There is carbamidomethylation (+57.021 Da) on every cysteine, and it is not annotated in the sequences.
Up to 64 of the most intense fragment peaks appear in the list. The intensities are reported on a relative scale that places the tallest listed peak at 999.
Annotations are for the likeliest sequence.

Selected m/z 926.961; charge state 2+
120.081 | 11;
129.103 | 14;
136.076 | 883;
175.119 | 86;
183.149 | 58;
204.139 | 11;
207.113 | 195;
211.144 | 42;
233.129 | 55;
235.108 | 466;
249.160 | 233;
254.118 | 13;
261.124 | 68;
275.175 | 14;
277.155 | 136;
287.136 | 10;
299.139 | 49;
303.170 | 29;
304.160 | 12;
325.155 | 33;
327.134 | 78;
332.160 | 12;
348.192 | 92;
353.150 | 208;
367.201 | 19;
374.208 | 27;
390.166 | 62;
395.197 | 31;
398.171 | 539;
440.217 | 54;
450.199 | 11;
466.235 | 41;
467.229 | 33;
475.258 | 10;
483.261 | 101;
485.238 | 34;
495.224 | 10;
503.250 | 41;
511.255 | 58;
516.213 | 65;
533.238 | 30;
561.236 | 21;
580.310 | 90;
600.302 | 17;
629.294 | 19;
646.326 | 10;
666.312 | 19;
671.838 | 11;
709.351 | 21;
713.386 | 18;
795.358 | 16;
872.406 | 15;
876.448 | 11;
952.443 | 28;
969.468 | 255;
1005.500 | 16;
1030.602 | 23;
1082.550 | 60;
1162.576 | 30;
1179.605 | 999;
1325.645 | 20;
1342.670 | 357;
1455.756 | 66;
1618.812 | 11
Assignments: Y immonium 136.08, y1 175.12, internal-PL-CO 183.15, a2 207.11, internal-PL 211.14, internal-YP-CO 233.13, b2 235.11, internal-YI-CO 249.16, internal-YP 261.12, internal-YI 277.16, y2-NH3 287.14, y2 304.16, internal-AYI 348.19, internal-IYP 374.21, internal-PYE 390.17, b3 398.17, internal-YIY 440.22, y3-NH3 450.20, y3 467.23, a4 483.26, y7++ 485.24, internal-LPYE 503.25, b4 511.26, y4 580.31, internal-PLPYE 600.30, internal-PYELY 666.31, y10++ 671.84, y5 709.35, internal-PLPYEL 713.39, internal-PYELYE 795.36, y7-NH3 952.44, y7 969.47, y8 1082.55, y9-NH3 1162.58, y9 1179.61, y10-NH3 1325.65, y10 1342.67, y11 1455.76, y12 1618.81
Rank 1: YAYIYPLPYELYER
Chance of being right: 99%
PTMs: none
Theoretical neutral mass: 1851.9083 Da
Cleavages seen: 11 of 13
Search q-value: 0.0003
Neutral mass: 1851.907 Da
Order not fixed by the main ion series: Y1-A2, P8-Y9

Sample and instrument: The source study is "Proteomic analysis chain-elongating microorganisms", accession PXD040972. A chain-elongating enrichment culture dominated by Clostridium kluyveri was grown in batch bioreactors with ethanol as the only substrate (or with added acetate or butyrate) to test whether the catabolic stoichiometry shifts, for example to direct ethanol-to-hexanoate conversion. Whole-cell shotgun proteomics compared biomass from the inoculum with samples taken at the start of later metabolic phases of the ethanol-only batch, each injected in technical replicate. Recorded for this sample: organism: Clostridium kluyveri-dominated enrichment culture; material: cell pellet; medium: mineral medium. Protease for the digest: trypsin. Fragmentation by HCD; spectra measured on Q Exactive.